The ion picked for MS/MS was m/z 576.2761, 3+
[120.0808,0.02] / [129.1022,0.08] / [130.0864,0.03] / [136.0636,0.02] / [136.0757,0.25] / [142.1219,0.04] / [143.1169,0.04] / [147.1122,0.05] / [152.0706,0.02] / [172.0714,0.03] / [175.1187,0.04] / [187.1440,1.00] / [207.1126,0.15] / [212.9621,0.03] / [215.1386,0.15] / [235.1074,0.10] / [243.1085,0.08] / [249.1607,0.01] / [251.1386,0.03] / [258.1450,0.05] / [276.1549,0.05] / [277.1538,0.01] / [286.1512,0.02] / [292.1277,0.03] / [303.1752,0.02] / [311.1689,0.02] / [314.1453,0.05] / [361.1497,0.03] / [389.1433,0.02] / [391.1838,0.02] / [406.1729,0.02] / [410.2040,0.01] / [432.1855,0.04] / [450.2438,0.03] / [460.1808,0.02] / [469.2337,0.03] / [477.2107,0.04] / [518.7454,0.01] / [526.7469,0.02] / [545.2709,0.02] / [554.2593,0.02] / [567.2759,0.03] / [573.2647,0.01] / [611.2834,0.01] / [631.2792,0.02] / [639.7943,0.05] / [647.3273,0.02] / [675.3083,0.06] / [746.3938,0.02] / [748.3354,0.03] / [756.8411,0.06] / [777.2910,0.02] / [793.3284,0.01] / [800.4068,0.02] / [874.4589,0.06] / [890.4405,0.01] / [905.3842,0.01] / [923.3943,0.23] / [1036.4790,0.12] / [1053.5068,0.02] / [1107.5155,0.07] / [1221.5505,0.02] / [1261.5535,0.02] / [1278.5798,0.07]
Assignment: RYWNAYM[Oxidation]LFYQR
Confidence: 90%
PTMs: oxidation on M7 | Theoretical neutral mass: 1725.8086 Da | Precursor mass error: -1.2 ppm | Explained intensity: 17% | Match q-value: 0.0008 | Organism: Bos taurus | Residues whose order the peaks leave open: R1-W3, Y6-F9
Annotation: 120.0808 [immonium F]; 136.0757 [immonium Y]; 175.1187 [y1]; 286.1512 [y2-NH3]; 303.1752 [y2]; 518.7454 [y7++]; 554.2593 [y8++]; 611.2834 [y9++]; 631.2792 [b9++]; 1036.4790 [y7]; 1107.5155 [y8]; 1221.5505 [y9]; 1261.5535 [b9]

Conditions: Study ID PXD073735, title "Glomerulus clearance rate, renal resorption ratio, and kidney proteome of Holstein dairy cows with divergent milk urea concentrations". Biological source: Bos taurus. Recorded for this sample: strain: German Holstein; material: kidney cortex and medulla; medium: total mixed ration, 15% crude protein. Digestion protease: trypsin. Data were collected on Q Exactive HF.